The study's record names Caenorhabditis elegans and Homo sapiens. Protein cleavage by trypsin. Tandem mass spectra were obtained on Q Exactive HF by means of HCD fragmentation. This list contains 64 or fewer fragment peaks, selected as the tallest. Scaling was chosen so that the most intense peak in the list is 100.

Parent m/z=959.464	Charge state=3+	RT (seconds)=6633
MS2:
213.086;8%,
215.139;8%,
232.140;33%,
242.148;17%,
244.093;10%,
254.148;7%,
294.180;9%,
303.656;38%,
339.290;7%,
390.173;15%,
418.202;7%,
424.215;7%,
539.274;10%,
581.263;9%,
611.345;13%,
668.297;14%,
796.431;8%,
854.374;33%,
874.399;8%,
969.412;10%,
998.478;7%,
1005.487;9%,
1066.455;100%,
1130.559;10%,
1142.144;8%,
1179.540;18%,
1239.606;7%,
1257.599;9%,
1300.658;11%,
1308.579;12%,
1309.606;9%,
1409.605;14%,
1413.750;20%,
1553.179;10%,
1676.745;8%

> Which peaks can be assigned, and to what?
232.140: y2, 418.202: y4, 581.263: y5, 668.297: y6, 854.374: y7, 969.412: y8, 1066.455: y9, 1179.540: y10, 1308.579: y11, 1409.605: y12, 242.148: b2, 611.345: b6, 796.431: b8, 1257.599: b13, 1309.606: y25-NH3++, 1239.606: b13-H2O, 213.086: internal PD, 215.139: internal LT, 244.093: internal ADG

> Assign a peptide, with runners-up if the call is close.
LQQGLAANPSGYGPLTELPDWSYADGR [0.99]

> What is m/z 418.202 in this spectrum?
Identity of m/z 418.202: y4 - the last 4 residues (ADGR), charge 1+.

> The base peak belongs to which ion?
At m/z 1066.455 the ion is y9, which denotes the last 9 residues (PDWSYADGR), charge 1+.